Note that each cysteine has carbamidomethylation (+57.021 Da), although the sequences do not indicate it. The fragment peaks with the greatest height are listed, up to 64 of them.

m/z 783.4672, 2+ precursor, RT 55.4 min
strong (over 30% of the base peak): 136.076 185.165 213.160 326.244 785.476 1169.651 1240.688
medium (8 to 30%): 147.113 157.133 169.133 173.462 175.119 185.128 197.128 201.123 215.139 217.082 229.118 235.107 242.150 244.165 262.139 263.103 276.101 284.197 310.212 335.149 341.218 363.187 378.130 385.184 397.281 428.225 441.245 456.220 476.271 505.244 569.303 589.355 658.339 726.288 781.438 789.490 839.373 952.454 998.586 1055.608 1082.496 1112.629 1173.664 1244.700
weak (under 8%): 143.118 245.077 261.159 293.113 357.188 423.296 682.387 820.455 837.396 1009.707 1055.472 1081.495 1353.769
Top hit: LVIAGGGGGVPVIITDK [99%]
PTMs: none; Molecular formula: C71H124N18O21; Mass error: +0.6 ppm; Share of listed intensity explained: 65%; Order not shown by the fragments: L1-V2, P11-V12
Peak labels: y1 = 147.113 | y2 = 262.139 | y3 = 363.187 | y4 = 476.271 | y5 = 589.355 | y7 = 785.476 | y10 = 998.586 | y11 = 1055.608 | y12 = 1112.629 | y13 = 1169.651 | y14 = 1240.688 | y15 = 1353.769 | b2 = 213.160 | b3 = 326.244 | b4 = 397.281 | b9 = 682.387 | a2 = 185.165 | internal IA-CO = 157.133 | internal VP-CO = 169.133 | internal IA = 185.128 | internal VP = 197.128 | internal IT = 215.139 | internal TD = 217.082 | internal IAG = 242.150 | internal VIA = 284.197 | internal PVI = 310.212 | internal VIAG = 341.218 | internal PVII = 423.296

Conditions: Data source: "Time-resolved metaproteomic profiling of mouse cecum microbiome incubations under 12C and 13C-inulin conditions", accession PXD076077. The peptides result from digestion with trypsin. MS/MS on Orbitrap Fusion, fragmentation by HCD.